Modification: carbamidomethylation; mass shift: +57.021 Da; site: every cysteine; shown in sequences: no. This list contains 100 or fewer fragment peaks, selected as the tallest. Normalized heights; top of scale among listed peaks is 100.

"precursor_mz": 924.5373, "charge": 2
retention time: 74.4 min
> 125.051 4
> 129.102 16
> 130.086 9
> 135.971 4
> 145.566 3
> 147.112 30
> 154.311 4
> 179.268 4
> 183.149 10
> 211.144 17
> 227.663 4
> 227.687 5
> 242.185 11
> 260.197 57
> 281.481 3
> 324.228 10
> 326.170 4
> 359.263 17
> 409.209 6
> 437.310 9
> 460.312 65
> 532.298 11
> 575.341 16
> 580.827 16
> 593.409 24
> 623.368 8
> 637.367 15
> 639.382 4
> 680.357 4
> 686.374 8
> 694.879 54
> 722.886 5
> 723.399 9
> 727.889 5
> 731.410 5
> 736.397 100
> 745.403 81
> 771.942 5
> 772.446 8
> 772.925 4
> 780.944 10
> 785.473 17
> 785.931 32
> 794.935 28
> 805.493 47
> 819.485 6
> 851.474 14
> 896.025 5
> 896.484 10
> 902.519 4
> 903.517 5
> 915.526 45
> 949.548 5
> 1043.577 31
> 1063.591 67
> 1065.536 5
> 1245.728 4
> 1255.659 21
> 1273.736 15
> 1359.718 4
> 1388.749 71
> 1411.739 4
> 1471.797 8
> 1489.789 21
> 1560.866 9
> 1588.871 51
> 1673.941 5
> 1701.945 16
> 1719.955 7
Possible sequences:
1. PLIIRPDSGNPLDTVLK - 99%
Mods: none | Molecular formula: C83H142N22O25 | Theoretical neutral mass: 1847.0516 Da | Intensity explained: 87% | Bond coverage: 13 of 16 | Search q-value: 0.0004 | Protein: Nicotinamide phosphoribosyltransferase (NAMPT, P43490) | Location: 307-323 | Cleavage: one end was not made by the enzyme
Fragment annotation: 129.10 [y1-H2O] | 130.09 [y1-NH3] | 147.11 [y1] | 183.15 [a2] | 211.14 [b2] | 242.19 [y2-H2O] | 260.20 [y2] | 324.23 [b3] | 326.17 [internal PLD] | 359.26 [y3] | 437.31 [b4] | 460.31 [y4] | 532.30 [b10++] | 575.34 [y5] | 580.83 [b11++] | 593.41 [b5] | 637.37 [b12++] | 686.37 [b13-NH3++] | 694.88 [b13++] | 736.40 [b14-H2O++] | 745.40 [b14++] | 785.47 [y7] | 785.93 [b15-H2O++] | 794.94 [b15++] | 805.49 [b7] | 851.47 [b16++] | 915.53 [precursor-H2O++] | 949.55 [b9] | 1043.58 [y10] | 1063.59 [b10] | 1245.73 [a12] | 1255.66 [y12] | 1273.74 [b12] | 1388.75 [b13] | 1411.74 [y13] | 1471.80 [b14-H2O] | 1489.79 [b14] | 1560.87 [a15] | 1588.87 [b15] | 1701.95 [b16]

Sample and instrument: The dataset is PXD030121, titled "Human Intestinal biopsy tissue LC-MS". The analysed material came from Homo sapiens. The digestion used trypsin. Acquisition: HCD on Orbitrap Exploris 480.